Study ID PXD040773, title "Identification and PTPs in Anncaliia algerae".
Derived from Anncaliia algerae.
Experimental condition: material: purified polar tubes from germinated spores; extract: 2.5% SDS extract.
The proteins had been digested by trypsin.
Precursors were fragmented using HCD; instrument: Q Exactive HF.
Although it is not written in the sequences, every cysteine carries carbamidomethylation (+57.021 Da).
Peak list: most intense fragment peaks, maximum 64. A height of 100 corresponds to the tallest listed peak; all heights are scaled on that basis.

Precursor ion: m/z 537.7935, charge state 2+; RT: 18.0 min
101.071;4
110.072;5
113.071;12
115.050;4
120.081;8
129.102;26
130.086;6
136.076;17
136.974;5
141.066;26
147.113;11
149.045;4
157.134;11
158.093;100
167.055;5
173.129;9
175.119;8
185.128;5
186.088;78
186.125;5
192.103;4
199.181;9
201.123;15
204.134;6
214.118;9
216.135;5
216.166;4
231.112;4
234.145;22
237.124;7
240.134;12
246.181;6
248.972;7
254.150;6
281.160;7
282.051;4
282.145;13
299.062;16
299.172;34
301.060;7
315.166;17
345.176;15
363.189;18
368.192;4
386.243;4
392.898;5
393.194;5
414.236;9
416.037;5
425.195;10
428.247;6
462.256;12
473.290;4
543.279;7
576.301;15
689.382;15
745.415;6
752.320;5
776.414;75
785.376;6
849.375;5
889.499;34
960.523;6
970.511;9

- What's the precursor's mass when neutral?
  (m/z − 1.00728) × 2 = 1073.572 Da.

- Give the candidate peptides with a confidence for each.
  NAISLNVESK, probability 99%

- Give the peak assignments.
  - y1-H2O, 129.102
- y1-NH3, 130.086
- y1, 147.113
- internal AI-CO, 157.134
- a2, 158.093
- internal IS-CO, 173.129
- internal AI, 185.128
- b2, 186.088
- internal NV-CO, 186.125
- internal IS, 201.123
- internal NV, 214.118
- y2-H2O, 216.135
- y2, 234.145
- b3-H2O, 281.160
- b3-NH3, 282.145
- b3, 299.172
- internal SLN, 315.166
- y3-H2O, 345.176
- y3, 363.189
- b4-H2O, 368.192
- internal SLNV, 414.236
- y4, 462.256
- y5, 576.301
- y6, 689.382
- y7, 776.414
- y8, 889.499

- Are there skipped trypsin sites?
  No.

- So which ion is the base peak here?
  m/z 158.093 corresponds to a2, i.e. the first 2 residues (NA), charge 1+, minus CO.

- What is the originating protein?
  Uncharacterized protein (H312_00432, A0A059F4P1), residues 245 to 254.